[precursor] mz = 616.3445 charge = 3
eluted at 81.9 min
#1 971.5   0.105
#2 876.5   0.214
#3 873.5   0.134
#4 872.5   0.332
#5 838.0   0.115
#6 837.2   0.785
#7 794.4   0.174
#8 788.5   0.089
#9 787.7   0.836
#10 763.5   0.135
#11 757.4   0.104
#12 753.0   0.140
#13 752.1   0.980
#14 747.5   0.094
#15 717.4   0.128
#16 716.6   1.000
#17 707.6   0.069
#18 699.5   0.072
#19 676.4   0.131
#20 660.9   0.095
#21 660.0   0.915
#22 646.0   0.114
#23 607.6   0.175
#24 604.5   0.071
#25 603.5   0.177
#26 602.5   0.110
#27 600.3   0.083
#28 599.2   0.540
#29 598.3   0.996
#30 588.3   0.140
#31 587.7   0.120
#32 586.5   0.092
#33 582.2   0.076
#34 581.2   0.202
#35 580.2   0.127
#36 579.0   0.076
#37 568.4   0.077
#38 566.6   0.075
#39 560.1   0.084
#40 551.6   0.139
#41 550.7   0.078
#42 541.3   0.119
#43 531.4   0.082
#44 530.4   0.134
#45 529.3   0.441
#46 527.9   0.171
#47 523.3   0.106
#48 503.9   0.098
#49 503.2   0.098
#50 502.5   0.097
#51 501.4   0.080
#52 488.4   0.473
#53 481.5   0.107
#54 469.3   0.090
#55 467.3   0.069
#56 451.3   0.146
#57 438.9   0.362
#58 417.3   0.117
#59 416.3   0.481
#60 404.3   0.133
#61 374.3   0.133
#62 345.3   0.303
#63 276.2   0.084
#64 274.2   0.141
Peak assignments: 274.2 y2, 345.3 y3, 416.3 y4, 529.3 y5, 757.4 y7, 872.5 y8, 971.5 y9, 550.7 y10 2+, 586.5 y11 2+, 404.3 b1, 676.4 b4, 747.5 b5, 876.5 b6, 438.9 b6 2+, 488.4 b7 2+, 603.5 b9 2+, 660.0 b10 2+, 716.6 b11 2+, 752.1 b12 2+, 787.7 b13 2+, 837.2 b14 2+, 707.6 b11-H2O 2+, 417.3 y4 M+1, 873.5 y8 M+1
Putative peptide: [TMTpro]-VSGQAEVDDILAAVR (0.90)
Theoretical neutral mass: 1846.0121 Da; Mass error: -0.2 ppm; Protein match: Selenocysteine lyase (SCLY, Q96I15); Location: 171-185; Protein's organism: Homo sapiens; Residues whose order the peaks leave open: S2-Q4

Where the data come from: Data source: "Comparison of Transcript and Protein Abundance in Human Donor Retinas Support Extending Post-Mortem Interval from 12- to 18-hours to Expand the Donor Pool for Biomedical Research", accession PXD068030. The sample under study is from Homo sapiens. The sample: material: retina (macular punch inferior to fovea); mixed in multiplex: post-mortem interval 12 h and 18 h, 7 donors; fraction: high pH fraction 22% acetonitrile. The proteins underwent trypsin digestion. The peptide ions were fragmented by CID; the mass spectrometer was Orbitrap Eclipse. Fragment tolerance: 0.5 m/z.